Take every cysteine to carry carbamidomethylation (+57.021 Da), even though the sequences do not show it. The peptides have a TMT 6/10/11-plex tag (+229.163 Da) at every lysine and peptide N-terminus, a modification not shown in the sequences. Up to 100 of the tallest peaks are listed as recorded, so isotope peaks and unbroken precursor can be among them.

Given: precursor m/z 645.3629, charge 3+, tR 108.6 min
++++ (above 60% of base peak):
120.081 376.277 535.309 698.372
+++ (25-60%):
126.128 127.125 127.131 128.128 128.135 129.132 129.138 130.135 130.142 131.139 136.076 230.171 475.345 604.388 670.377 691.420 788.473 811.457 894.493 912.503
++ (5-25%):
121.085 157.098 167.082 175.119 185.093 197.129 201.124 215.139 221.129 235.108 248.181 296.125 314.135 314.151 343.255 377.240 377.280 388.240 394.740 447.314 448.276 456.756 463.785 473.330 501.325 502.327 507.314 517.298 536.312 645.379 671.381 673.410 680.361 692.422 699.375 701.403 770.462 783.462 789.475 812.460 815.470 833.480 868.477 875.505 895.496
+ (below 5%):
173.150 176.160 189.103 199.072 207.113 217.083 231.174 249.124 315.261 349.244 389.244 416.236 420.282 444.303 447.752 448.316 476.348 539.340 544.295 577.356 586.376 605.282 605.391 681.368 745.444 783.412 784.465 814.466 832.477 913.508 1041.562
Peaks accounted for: 120.081 -> immonium F; 121.085 -> immonium F 13C; 126.128 -> reporter; 127.125 -> reporter; 127.131 -> reporter; 128.128 -> reporter; 128.135 -> reporter; 129.132 -> reporter; 129.138 -> reporter; 130.135 -> reporter; 130.142 -> reporter; 131.139 -> reporter; 136.076 -> immonium Y; 157.098 -> SP-CO internal; 167.082 -> SP-H2O internal; 185.093 -> SP internal; 197.129 -> LT-H2O internal; 199.072 -> SE-H2O internal; 207.113 -> FS-CO internal; 215.139 -> LT internal; 217.083 -> SE internal; 221.129 -> TF-CO internal; 230.171 -> intact tag; 231.174 -> intact tag 13C; 235.108 -> FS internal; 249.124 -> TF internal; 296.125 -> PSE-H2O internal; 314.135 -> PSE internal; 349.244 -> a1; 376.277 -> y1; 377.240 -> b1; 377.280 -> y1 13C; 394.740 -> y5^2; 420.282 -> a2; 448.276 -> b2; 475.345 -> y2; 476.348 -> y2 13C; 507.314 -> a3; 517.298 -> b3-H2O; 535.309 -> b3; 536.312 -> b3 13C; 586.376 -> y3-H2O; 604.388 -> y3; 605.391 -> y3 13C; 670.377 -> a4; 671.381 -> a4 13C; 673.410 -> y4-H2O; 680.361 -> b4-H2O; 681.368 -> b4-H2O 13C; 691.420 -> y4; 692.422 -> y4 13C; 698.372 -> b4; 699.375 -> b4 13C; 770.462 -> y5-H2O; 783.462 -> a5; 784.465 -> a5 13C; 788.473 -> y5; 789.475 -> y5 13C; 811.457 -> b5; 812.460 -> b5 13C; 875.505 -> y6; 894.493 -> b6-H2O; 895.496 -> b6-H2O 13C; 912.503 -> b6; 913.508 -> b6 13C; 1041.562 -> b7-H2O
Rank 1: FASYLTFSPSEVK (confidence 0.99)
Modified residues: only the fixed ones | Intensity explained: 88% | Bonds covered: 12 of 12 | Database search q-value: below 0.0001 | From protein: Delta-1-pyrroline-5-carboxylate synthase (Aldh18a1, Q9Z110) | Protein positions: 650-662 | Precursor neutral mass: 1933.067 Da | Residues the ladder does not order: none

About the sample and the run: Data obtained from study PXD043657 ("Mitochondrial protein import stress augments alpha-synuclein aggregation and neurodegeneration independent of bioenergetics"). Organism: Mus musculus. Recorded for this sample: material: spinal cord, Triton X-100 insoluble fraction; extract: 0.5% Triton X-100 insoluble fraction. Protease: trypsin. Instrument used: Orbitrap Fusion Lumos.